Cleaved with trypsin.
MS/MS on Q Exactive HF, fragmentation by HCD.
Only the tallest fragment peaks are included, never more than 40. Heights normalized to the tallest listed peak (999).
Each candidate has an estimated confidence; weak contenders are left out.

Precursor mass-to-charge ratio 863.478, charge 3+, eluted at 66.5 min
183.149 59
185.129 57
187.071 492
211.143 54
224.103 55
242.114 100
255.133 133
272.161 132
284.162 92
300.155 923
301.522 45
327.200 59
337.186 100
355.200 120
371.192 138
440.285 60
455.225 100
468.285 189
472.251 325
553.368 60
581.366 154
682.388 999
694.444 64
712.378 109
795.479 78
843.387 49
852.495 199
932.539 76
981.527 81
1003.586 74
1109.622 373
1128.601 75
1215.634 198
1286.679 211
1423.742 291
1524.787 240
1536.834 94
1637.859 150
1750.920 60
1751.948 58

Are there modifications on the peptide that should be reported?
No modification to report.

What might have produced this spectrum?
DALAPGSLLLLTHASFEGIPLPAER
Chance of being right: 99%

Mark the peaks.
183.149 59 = int. IP-CO
185.129 57 = int. AL
187.071 492 = b2
211.143 54 = int. IP
224.103 55 = int. PGS-H2O
242.114 100 = int. PGS
255.133 133 = none
272.161 132 = a3
284.162 92 = y5-H2O++
300.155 923 = b3
301.522 45 = none
327.200 59 = none
337.186 100 = none
355.200 120 = int. PGSL
371.192 138 = b4
440.285 60 = none
455.225 100 = y4-NH3
468.285 189 = int. PGSLL
472.251 325 = y4
553.368 60 = none
581.366 154 = int. PGSLLL
682.388 999 = y6
694.444 64 = none
712.378 109 = y13++
795.479 78 = y7
843.387 49 = none
852.495 199 = y8
932.539 76 = y17++
981.527 81 = y9
1003.586 74 = none
1109.622 373 = y21++
1128.601 75 = y10
1215.634 198 = y11
1286.679 211 = y12
1423.742 291 = y13
1524.787 240 = y14
1536.834 94 = none
1637.859 150 = y15
1750.920 60 = y16
1751.948 58 = none

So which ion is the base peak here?
The peak at m/z 682.388 is assigned to y6, which represents the last 6 residues (PLPAER), charge 1+.

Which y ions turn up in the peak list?
y4, y6, y7, y8, y9, y10, y11, y12, y13, y14, y15, y16, y17 and y21.